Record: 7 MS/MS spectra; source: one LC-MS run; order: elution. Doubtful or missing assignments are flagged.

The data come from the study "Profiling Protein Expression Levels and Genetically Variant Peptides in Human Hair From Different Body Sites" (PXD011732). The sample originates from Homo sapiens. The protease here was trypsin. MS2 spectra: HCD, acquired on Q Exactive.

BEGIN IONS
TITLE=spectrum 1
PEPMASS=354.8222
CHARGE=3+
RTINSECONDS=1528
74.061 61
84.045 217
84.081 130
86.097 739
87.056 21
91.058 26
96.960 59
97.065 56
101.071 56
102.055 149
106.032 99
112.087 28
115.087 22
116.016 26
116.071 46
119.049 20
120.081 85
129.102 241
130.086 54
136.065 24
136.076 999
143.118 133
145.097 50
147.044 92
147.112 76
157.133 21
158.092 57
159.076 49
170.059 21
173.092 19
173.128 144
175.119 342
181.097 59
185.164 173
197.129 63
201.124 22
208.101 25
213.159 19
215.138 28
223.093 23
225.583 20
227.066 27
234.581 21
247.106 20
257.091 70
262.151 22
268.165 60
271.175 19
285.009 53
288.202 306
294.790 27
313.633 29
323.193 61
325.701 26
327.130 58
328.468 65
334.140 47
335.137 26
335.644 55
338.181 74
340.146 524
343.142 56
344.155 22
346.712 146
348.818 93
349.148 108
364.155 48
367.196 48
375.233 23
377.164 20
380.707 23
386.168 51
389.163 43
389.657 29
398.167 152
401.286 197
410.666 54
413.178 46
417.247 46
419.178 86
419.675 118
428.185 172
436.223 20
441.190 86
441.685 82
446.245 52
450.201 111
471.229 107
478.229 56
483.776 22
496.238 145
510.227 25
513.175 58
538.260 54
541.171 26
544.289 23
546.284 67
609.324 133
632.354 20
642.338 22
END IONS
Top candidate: YQTEQSLR and a calcium ion in place of two protons (+37.947 Da), position not fixed by the fragments, probability 90%
Peak annotations: 74.06 is immonium T | 84.05 is immonium Q-NH3 | 86.10 is immonium L/I | 101.07 is immonium Q | 112.09 is immonium R-NH3 | 136.08 is immonium Y | 158.09 is y1-NH3 | 175.12 is y1 | 271.18 is y2-NH3 | 288.20 is y2 | 327.13 is y5-NH3++ | 335.64 is y5++ | 348.82 is prec-H2O+++ | 349.15 is prec-NH3+++ | 375.23 is y3 | 377.16 is y6-H2O++ | 386.17 is y6++ | 441.19 is y7-H2O++ | 441.69 is y7-NH3++ | 450.20 is y7++

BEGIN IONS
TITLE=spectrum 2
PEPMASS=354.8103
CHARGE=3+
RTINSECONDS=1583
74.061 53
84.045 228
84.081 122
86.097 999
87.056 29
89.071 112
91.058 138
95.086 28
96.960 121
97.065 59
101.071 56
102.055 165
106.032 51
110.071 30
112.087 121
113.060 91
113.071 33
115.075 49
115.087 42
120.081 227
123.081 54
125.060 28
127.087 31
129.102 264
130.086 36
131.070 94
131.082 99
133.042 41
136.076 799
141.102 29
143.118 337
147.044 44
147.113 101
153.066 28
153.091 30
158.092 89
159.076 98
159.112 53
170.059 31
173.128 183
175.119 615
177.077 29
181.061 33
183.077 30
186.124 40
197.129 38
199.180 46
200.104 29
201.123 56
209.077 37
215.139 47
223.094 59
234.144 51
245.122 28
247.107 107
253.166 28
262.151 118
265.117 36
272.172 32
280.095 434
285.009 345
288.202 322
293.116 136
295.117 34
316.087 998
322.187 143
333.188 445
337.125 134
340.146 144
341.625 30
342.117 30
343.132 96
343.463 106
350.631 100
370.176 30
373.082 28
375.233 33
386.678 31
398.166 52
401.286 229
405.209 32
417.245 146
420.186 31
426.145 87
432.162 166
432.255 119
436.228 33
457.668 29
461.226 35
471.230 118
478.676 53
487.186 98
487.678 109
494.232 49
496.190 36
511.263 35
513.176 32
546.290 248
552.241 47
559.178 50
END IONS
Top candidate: AQYDDVASR plus a calcium ion in place of two protons (+37.947 Da), site not determined, probability 90%
Peak annotations: 84.05 is immonium Q-NH3 | 101.07 is immonium Q | 112.09 is immonium R-NH3 | 136.08 is immonium Y | 158.09 is y1-NH3 | 175.12 is y1 | 183.08 is b2-NH3 | 200.10 is b2 | 245.12 is y2-NH3 | 262.15 is y2 | 293.12 is y5++ | 333.19 is y3 | 341.63 is y6-H2O++ | 342.12 is y6-NH3++ | 350.63 is y6++ | 432.16 is y7++ | 432.26 is y4 | 487.19 is y8-H2O++ | 487.68 is y8-NH3++ | 496.19 is y8++

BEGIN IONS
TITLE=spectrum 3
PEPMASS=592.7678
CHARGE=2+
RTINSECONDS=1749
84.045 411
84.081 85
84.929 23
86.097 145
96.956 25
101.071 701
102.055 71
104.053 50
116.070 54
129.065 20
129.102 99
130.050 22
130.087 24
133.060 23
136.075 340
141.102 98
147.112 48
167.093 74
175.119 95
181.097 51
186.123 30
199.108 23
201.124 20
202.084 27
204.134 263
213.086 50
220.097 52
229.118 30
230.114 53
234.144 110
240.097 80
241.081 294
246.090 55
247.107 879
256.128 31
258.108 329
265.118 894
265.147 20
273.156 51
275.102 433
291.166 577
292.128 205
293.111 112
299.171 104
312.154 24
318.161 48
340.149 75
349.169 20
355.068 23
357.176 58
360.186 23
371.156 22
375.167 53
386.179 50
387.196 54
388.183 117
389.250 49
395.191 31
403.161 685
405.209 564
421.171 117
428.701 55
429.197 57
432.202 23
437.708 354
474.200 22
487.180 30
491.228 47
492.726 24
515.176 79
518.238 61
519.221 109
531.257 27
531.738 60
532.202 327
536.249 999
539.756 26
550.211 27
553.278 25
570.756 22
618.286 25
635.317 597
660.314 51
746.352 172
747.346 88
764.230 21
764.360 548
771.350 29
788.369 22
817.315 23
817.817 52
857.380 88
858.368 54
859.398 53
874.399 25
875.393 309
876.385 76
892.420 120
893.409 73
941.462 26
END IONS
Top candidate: EYQEVMNSK[Carbamidomethyl], probability 60%; else something else, probability 40%
Peak annotations: 84.05 is immonium E-H2O | 101.07 is immonium Q | 102.06 is a1 | 104.05 is immonium M | 136.08 is immonium Y | 186.12 is y1-H2O | 201.12 is internal-EV-CO | 202.08 is internal-NS | 204.13 is y1 | 229.12 is internal-EV | 230.11 is internal-QE-CO | 240.10 is internal-QE-H2O | 246.09 is internal-MN | 258.11 is internal-QE | 265.12 is a2 | 273.16 is y2-H2O | 275.10 is b2-H2O | 291.17 is y2 | 292.13 is internal-YQ | 293.11 is b2 | 318.16 is y5++ | 357.18 is internal-QEV | 387.20 is y3-H2O | 388.18 is y3-NH3 | 403.16 is b3-H2O | 405.21 is y3 | 421.17 is b3 | 437.71 is y7-H2O++ | 474.20 is internal-EVMN | 518.24 is y4-H2O | 519.22 is y4-NH3 | 532.20 is b4-H2O | 536.25 is y4 | 550.21 is b4 | 618.29 is y5-NH3 | 635.32 is y5 | 746.35 is y6-H2O | 764.36 is y6 | 875.39 is y7-NH3 | 892.42 is y7

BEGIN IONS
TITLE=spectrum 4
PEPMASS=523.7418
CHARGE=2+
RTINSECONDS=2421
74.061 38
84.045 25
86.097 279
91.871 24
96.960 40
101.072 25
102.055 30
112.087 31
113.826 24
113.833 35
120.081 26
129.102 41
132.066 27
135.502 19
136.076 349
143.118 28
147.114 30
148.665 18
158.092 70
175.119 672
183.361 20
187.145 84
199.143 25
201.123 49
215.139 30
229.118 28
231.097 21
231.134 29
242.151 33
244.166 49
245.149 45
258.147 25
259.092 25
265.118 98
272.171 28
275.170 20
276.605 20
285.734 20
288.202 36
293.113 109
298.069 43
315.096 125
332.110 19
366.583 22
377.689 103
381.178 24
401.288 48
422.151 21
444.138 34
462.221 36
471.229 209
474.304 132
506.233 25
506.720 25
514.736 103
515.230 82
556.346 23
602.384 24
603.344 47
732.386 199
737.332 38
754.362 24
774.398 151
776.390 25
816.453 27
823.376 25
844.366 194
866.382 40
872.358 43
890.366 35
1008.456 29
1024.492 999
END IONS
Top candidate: YEEEVSLR and a sodium ion in place of a proton (+21.982 Da), position not fixed by the fragments, probability 90%
Peak annotations: 84.05 is immonium E-H2O | 86.10 is immonium L/I | 102.06 is immonium E | 112.09 is immonium R-NH3 | 136.08 is immonium Y | 158.09 is y1-NH3 | 175.12 is y1 | 288.20 is y2 | 315.10 is b2 | 444.14 is b3 | 474.30 is y4 | 514.74 is prec-H2O++ | 515.23 is prec-NH3++ | 603.34 is y5 | 732.39 is y6 | 844.37 is a7 | 866.38 is y7-NH3 | 872.36 is b7

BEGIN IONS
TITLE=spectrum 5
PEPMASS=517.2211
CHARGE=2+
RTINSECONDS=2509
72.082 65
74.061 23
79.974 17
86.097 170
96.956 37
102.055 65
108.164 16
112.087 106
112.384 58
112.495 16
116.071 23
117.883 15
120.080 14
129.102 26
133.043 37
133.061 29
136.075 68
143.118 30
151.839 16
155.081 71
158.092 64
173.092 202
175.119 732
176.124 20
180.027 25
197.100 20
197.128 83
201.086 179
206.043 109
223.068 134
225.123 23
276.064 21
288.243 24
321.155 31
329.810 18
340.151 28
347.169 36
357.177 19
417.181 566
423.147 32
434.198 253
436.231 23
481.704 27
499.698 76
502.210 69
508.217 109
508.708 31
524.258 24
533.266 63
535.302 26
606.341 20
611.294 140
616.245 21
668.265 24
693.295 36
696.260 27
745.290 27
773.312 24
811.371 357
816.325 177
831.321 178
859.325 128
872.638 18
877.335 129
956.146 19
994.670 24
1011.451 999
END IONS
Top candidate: AEAESWYR + a sodium ion in place of a proton (+21.982 Da) (site open), probability 90%
Peak annotations: 102.06 is immonium E | 112.09 is immonium R-NH3 | 136.08 is immonium Y | 158.09 is y1-NH3 | 175.12 is y1 | 176.12 is y1 13C | 223.07 is b2 | 321.16 is y2-NH3 | 423.15 is b4 | 481.70 is y7++ | 508.22 is prec-H2O++ | 508.71 is prec-NH3++ | 524.26 is y3 | 611.29 is y4 | 668.27 is a6 | 696.26 is b6 | 811.37 is y6 | 831.32 is a7 | 859.33 is b7

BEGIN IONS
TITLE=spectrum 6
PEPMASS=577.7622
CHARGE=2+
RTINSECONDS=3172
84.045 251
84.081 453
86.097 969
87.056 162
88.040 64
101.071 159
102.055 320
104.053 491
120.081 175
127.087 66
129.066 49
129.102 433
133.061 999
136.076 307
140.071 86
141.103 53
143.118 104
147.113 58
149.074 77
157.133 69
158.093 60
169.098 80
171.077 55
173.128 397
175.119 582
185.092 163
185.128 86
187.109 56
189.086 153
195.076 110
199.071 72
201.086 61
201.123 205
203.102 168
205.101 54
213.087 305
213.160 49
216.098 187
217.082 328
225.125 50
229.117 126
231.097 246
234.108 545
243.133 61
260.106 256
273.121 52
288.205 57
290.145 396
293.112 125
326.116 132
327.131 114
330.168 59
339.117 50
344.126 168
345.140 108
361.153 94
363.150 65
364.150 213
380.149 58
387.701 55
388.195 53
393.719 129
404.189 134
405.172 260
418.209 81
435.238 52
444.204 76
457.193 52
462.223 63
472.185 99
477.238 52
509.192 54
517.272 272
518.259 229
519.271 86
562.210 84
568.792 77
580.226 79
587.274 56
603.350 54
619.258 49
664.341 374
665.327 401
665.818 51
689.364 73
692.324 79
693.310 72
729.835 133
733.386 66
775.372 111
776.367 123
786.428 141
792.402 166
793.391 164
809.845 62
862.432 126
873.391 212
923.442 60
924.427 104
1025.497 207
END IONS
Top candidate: ETMQFLN[Deamidated]DR, probability 98%
Mods: deamidation on N7
Calculated mass: 1153.5074 Da
Peak annotations: 84.05 is immonium E-H2O | 86.10 is immonium L/I | 88.04 is immonium D | 101.07 is immonium Q | 102.06 is a1 | 104.05 is immonium M | 120.08 is immonium F | 158.09 is y1-NH3 | 175.12 is y1 | 203.10 is a2 | 213.09 is b2-H2O | 231.10 is b2 | 273.12 is y2-NH3 | 290.15 is y2 | 344.13 is b3-H2O | 361.15 is internal-TMQ | 388.20 is y6-H2O++ | 405.17 is y3 | 472.19 is b4-H2O | 518.26 is y4 | 619.26 is b5-H2O | 665.33 is y5 | 775.37 is y6-H2O | 776.37 is y6-NH3 | 793.39 is y6 | 924.43 is y7

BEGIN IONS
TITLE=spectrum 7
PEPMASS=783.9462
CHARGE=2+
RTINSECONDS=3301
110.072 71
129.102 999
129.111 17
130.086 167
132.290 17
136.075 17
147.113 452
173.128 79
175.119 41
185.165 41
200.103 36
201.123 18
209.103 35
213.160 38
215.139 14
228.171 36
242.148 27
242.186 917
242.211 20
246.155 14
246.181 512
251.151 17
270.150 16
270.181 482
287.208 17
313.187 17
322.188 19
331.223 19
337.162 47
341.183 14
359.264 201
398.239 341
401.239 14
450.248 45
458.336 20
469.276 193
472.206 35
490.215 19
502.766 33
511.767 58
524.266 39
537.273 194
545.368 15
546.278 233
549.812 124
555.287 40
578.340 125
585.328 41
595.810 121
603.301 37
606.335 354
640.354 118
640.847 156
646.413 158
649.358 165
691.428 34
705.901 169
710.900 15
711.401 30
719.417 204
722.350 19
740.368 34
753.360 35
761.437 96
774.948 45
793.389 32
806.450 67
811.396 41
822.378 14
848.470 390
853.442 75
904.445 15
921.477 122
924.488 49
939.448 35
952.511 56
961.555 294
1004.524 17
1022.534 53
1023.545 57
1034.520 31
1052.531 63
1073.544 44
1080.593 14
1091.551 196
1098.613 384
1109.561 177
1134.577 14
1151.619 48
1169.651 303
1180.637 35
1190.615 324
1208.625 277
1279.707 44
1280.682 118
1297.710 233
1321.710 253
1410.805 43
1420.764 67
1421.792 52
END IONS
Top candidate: [Carbamidomethyl]-VLQAHISDTSVIVK, probability 75%; else something else, probability 25%
Peak annotations: 110.07 is immonium H | 129.10 is a1 | 130.09 is y1-NH3 | 147.11 is y1 | 173.13 is internal-IS-CO | 185.17 is internal-VI-CO | 200.10 is internal-QA | 201.12 is internal-IS | 209.10 is internal-AH | 213.16 is internal-VI | 228.17 is y2-H2O | 242.15 is internal-LQ | 242.19 is a2 | 246.18 is y2 | 251.15 is internal-HI | 270.18 is b2 | 313.19 is internal-LQA | 322.19 is internal-AHI | 337.16 is internal-QAH | 359.26 is y3 | 398.24 is b3 | 401.24 is internal-TSVI | 450.25 is internal-LQAH | 458.34 is y4 | 469.28 is b4 | 502.77 is b9-H2O++ | 511.77 is b9++ | 545.37 is y5 | 546.28 is b10-H2O++ | 549.81 is y10++ | 555.29 is b10++ | 578.34 is a5 | 585.33 is y11++ | 595.81 is b11-H2O++ | 606.34 is b5 | 640.35 is y12-H2O++ | 640.85 is y12-NH3++ | 646.41 is y6 | 649.36 is y12++ | 691.43 is a6 | 705.90 is y13++ | 719.42 is b6 | 761.44 is y7 | 774.95 is prec-H2O++ | 806.45 is b7 | 848.47 is y8 | 904.45 is b8-NH3 | 921.48 is b8 | 961.56 is y9 | 1004.52 is b9-H2O | 1022.53 is b9 | 1023.55 is b9 13C | 1091.55 is b10-H2O | 1098.61 is y10 | 1109.56 is b10 | 1169.65 is y11 | 1180.64 is a11 | 1190.62 is b11-H2O | 1208.63 is b11 | 1279.71 is y12-H2O | 1280.68 is y12-NH3 | 1297.71 is y12 | 1321.71 is b12 | 1410.81 is y13